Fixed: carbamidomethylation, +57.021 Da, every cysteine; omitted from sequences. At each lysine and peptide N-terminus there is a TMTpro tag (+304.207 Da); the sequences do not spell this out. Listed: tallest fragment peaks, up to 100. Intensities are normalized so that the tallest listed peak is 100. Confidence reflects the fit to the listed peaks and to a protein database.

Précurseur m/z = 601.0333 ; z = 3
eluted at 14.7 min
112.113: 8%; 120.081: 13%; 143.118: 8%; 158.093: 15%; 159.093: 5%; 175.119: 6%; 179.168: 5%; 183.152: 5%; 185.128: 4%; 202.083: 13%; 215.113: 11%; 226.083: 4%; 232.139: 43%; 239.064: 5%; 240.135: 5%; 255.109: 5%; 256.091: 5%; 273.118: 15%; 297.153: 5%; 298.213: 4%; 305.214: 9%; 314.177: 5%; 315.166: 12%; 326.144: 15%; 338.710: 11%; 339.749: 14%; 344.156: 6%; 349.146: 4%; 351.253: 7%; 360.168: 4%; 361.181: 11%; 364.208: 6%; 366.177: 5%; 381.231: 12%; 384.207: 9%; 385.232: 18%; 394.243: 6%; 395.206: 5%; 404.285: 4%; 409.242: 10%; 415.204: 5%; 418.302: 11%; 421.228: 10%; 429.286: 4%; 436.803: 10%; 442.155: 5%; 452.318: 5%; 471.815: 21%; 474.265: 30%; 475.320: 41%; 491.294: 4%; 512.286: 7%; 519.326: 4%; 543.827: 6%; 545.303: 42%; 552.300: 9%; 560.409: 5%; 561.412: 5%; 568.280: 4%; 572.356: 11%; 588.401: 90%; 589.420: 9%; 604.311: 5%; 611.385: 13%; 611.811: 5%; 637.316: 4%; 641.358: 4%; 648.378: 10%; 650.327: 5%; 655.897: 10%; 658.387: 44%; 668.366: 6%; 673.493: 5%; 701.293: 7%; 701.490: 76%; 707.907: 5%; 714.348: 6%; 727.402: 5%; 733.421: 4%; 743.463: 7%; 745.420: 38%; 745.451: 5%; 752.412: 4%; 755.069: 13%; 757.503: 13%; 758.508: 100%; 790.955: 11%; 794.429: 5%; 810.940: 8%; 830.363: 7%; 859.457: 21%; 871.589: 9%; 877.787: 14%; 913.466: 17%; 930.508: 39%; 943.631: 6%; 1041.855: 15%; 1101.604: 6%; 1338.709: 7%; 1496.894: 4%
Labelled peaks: y1 at 175.119; y2 at 232.139; y3 at 361.181; y4 at 474.265; y5 at 545.303; y6 at 658.387; y7 at 745.420; y8 at 859.457; y9 at 930.508; b1 at 418.302; b2 at 475.320; b3 at 588.401; b4 at 701.490; b5 at 758.508; b6 at 871.589; y1-17 at 158.093; y2-17 at 215.113; y3-17 at 344.156; y6-17 at 641.358; y7-18 at 727.402; y7-18(2+) at 364.208; y8-18(2+) at 421.228; y9-17 at 913.466; a3 at 560.409; a4 at 673.493; int LA at 185.128; int NS at 202.083; int ANS-18 at 255.109; int ANS at 273.118; int NSL-18 at 297.153; int LAI at 298.213; int NSL at 315.166; whole tag at 305.214
Candidate: LGLLGLANSLAIEGR
Reliability: high
Other possibilities: none
Chemical formula: C74[13C]7H142N20[15N]2O23
Calculated monoisotopic mass: 1800.0794 Da
Precursor error: -0.7 ppm
Matched intensity: 60%
Measured neutral mass: 1800.078 Da
Stretches of unproven order: none

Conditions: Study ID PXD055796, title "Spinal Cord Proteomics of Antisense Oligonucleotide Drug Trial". The sample was taken from Homo sapiens. Recorded for this sample: run type: fraction series; material: spinal cord tissue; extract: high-pH reversed-phase peptide fraction; fraction: 43. Enzyme used for proteolysis: trypsin. Which instrument and fragmentation? Orbitrap Astral and HCD.